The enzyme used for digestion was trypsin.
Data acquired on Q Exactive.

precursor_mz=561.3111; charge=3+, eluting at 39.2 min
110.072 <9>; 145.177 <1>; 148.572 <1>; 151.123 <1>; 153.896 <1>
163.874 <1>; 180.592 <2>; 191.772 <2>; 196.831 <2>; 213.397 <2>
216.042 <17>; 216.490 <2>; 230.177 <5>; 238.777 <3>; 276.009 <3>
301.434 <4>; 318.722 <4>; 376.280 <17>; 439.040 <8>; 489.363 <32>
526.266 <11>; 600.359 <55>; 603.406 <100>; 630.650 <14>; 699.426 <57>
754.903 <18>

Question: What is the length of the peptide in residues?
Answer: 10 amino acid residues.

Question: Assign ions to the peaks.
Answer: 376.280 -> y1; 489.363 -> y2; 603.406 -> y3; 600.359 -> b4; 699.426 -> b5; 110.072 -> imm H; 216.042 -> imm Y(ph)

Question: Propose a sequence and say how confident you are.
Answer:
1. (+229.16)-IGAEVY(+79.97)HNLK(+229.16) (prob. 0.90)

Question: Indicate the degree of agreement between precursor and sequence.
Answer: Taking 561.3075 as the calculated m/z, the error equals +6.5 ppm.